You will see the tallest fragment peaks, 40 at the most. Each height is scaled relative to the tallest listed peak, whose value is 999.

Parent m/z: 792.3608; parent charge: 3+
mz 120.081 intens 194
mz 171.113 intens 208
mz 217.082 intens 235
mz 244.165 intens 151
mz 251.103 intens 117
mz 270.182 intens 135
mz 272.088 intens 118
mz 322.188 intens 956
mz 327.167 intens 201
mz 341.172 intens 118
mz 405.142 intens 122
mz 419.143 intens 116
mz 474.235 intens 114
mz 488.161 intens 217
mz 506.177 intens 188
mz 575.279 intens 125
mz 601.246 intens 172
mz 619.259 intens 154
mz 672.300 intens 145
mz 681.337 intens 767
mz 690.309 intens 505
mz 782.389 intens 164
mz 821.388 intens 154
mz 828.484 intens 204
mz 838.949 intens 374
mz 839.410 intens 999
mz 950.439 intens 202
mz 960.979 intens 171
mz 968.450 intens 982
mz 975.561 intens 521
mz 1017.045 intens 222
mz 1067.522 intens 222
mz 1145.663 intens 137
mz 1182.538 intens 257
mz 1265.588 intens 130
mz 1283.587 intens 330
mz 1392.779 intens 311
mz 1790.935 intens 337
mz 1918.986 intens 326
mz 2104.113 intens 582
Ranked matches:
* TDSDSIPTGAFTDVEGTPFDFR (very high)
Elemental formula: C104H151N25O39
Mass error: +0.2 ppm
Bond coverage: 12 of 21
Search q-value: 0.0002
Observed mass: 2374.061 Da
Residues whose order the peaks leave open: T1-D2, S3-D4, P7-F11, P18-D20, F21-R22
Peak annotations: 322.188 = y2, 681.337 = y5, 341.172 = y5++, 782.389 = y6, 839.410 = y7, 968.450 = y8, 1067.522 = y9, 1182.538 = y10, 1283.587 = y11, 217.082 = b2, 419.143 = b4, 506.177 = b5, 619.259 = b6, 821.388 = y7-H2O, 950.439 = y8-H2O, 1265.588 = y11-H2O, 488.161 = b5-H2O, 601.246 = b6-H2O, 327.167 = int(PTGA), 474.235 = int(PTGAF), 120.081 = imm. F

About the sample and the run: Species in the dataset: Spodoptera frugiperda and Trichoplusia ni. Experimental condition: strain: High Five; material: cells; extract: tryptic peptides, high pH reversed-phase prefractionated; method: MaxQuant Andromeda peak list, HCD FTMS. The protease used was trypsin. Multiply charged fragments may be listed at their singly charged m/z, since the data were charge-deconvoluted.